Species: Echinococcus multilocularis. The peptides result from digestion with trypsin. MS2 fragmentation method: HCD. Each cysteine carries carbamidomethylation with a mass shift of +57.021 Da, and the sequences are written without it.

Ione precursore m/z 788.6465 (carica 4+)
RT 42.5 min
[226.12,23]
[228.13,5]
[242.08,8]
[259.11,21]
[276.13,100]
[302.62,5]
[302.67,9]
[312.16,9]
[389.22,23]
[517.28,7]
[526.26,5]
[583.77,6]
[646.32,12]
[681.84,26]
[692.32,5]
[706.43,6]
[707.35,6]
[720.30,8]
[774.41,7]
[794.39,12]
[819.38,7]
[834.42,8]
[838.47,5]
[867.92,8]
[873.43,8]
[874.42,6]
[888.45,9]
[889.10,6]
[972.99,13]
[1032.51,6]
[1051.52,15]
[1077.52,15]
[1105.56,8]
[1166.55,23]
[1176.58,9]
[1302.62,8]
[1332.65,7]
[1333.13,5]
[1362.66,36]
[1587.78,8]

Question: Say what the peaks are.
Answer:
- 517.28: y4
- 646.32: y5 +E
- 774.41: y6 +K
- 888.45: y7 +N
- 1051.52: y8 +Y
- 526.26: y8^2
- 1166.55: y9 +D
- 583.77: y9^2
- 1362.66: y11 +PV
- 681.84: y11^2
- 1587.78: y13 +PQ
- 794.39: y13^2
- 867.92: y14^2 +F
- 972.99: y16^2 +PL
- 1332.65: y23^2
- 276.13: b2 +FQ
- 389.22: b3 +I
- 1032.51: y17-18^2
- 259.11: b2-17
- 226.12: int. PQ
- 312.16: int. PVD

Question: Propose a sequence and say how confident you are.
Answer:
1. FQIVGFGSSFHPLFPQPVDYNKENVER (almost certain, 99%)

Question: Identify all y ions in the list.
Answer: y4, y5, y6, y7, y8, y9, y11, y13, y14, y16 and y23.

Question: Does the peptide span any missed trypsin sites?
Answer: Missed after K22; count 1.

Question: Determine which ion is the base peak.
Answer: m/z 276.13 is due to b2, that is, the first 2 residues (FQ), charge 1+.